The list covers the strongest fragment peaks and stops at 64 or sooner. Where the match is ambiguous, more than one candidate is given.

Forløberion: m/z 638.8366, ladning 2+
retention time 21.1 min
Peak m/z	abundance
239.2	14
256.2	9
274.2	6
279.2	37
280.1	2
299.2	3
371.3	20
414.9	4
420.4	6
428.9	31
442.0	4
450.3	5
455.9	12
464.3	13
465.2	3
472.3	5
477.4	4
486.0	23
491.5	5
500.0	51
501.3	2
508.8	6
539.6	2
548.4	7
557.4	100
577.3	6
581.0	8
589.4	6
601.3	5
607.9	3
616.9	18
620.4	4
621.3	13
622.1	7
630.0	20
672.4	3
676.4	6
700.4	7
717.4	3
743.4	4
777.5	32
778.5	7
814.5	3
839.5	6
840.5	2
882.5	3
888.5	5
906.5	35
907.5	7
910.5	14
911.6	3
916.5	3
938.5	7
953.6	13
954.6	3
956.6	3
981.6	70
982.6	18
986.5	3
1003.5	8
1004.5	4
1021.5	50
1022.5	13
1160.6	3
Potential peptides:
1. VRDETVRAAPY 99%
Formula: C55H89N17O18 | Monoisotopic mass: 1275.6571 Da | Precursor error: +1.2 ppm | Cleavages seen: 9 of 10 | Protein: Phosphatidylcholine-sterol acyltransferase (LCAT, P04180) | Position in protein: 158-168 | Species: Homo sapiens | Stretches of unproven order: P10-Y11
Ion assignments:
279.2  y2
577.3  y5
676.4  y6
777.5  y7
906.5  y8
1021.5  y9
589.4  y10++
256.2  b2
371.3  b3
601.3  b5
700.4  b6
428.9  b7++
464.3  b8++
500.0  b9++
888.5  y8-H2O
1003.5  y9-H2O
1160.6  y10-NH3
239.2  b2-NH3
839.5  b7-NH3
910.5  b8-NH3
981.6  b9-NH3
472.3  a4
672.4  a6
630.0  precursor-H2O++
778.5  y7 isotope
840.5  b7-NH3 isotope
907.5  y8 isotope
911.6  b8-NH3 isotope
982.6  b9-NH3 isotope
1022.5  y9 isotope

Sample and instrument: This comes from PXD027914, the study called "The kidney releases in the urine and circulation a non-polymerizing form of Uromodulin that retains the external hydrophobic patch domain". The sample was taken from Homo sapiens. Recorded for this sample: method: Orbitrap Fusion Lumos, chymotrypsin digest, CID. Proteins were digested with chymotrypsin. Fragmentation by CID. MS2 resolution: low (0.5 m/z tolerance).